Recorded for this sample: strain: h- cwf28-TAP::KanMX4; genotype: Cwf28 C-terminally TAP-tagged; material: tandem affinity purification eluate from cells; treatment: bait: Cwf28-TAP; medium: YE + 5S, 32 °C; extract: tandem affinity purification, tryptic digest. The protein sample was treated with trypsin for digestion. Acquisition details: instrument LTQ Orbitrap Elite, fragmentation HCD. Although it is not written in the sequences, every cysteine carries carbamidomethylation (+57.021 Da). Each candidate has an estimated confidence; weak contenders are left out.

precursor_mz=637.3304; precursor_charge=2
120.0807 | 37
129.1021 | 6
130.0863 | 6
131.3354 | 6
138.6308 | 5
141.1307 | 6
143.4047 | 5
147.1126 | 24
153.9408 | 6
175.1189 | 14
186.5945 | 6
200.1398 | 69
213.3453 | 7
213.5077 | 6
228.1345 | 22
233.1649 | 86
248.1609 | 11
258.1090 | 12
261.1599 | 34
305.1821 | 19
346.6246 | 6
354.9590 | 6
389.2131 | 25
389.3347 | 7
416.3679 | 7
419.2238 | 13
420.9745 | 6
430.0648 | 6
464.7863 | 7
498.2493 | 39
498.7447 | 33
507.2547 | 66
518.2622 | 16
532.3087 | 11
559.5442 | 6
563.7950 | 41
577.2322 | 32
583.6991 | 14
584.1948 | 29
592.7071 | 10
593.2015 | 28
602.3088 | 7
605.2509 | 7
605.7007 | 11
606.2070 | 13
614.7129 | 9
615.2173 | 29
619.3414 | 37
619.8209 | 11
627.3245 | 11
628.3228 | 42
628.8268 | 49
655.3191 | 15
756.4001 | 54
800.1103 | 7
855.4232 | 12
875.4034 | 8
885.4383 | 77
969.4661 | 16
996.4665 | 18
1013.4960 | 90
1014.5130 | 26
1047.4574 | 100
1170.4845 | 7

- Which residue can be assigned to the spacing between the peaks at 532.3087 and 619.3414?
  A residue mass of 87.0320, that of serine (S), matches the observed gap of 87.0327.

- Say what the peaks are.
  y1 at 147.1126 | y2 at 248.1609 | y3 at 305.1821 | y4 at 419.2238 | y5 at 532.3087 | y6 at 619.3414 | y7 at 756.4001 | y8 at 885.4383 | y9 at 1013.4960 | y9^2 at 507.2547 | y10^2 at 563.7950 | b2 at 261.1599 | b3 at 389.2131 | b4 at 518.2622 | b5 at 655.3191 | b8 at 969.4661 | y1-H2O at 129.1021 | y1-NH3 at 130.0863 | y6-NH3 at 602.3088 | y9-NH3 at 996.4665 | y9-H2O^2 at 498.2493 | y9-NH3^2 at 498.7447 | a2 at 233.1649 | a5 at 627.3245 | precursor-H2O^2 at 628.3228 | LN-CO internal at 200.1398 | LN internal at 228.1345 | QE internal at 258.1090 | imm(F) at 120.0807 | precursor-H2O^2 iso1 at 628.8268

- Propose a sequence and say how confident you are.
  FLQEHSLNGTK
How sure: 99%

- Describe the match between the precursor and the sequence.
  Error in ppm: 0.0 (calculated m/z 637.3304).

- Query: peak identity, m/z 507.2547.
  Peak m/z 507.2547 -> y9^2: the last 9 residues (QEHSLNGTK), charge 2+.

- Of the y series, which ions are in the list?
  y1, y2, y3, y4, y5, y6, y7, y8, y9 and y10.

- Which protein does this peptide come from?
  RNA-binding post-transcriptional regulator cip1 (cip1, O42923), residues 416 to 426.